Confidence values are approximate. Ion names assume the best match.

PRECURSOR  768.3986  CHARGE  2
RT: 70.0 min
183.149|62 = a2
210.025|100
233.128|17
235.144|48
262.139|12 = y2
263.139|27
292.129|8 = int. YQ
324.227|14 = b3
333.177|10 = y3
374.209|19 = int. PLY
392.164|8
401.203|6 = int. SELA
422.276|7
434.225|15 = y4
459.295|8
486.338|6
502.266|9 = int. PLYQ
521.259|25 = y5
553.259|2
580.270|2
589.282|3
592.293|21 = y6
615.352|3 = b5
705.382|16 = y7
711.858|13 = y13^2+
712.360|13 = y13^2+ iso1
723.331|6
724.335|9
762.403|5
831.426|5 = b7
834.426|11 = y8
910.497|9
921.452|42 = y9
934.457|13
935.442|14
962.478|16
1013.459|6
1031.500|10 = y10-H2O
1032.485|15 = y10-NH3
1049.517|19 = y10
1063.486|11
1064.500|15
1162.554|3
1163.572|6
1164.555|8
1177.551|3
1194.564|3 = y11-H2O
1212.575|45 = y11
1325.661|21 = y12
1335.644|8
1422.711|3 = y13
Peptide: LPLYQSELASTADK
Estimated probability: 99%
Lower-ranked matches: none close
Mods: none
Mass error: -3.4 ppm
Backbone bonds with an ion: 12 of 13
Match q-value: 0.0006
Protein match: Secreted phosphoprotein 24 (spp2, Q710A1)
Residues: 20-33
Residues the ladder does not order: D13-K14

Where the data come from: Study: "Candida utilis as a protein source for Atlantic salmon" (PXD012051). This sample is of Salmo salar origin. Sample details: material: blood plasma. For digestion, trypsin was used. For these measurements the instrument was Q Exactive.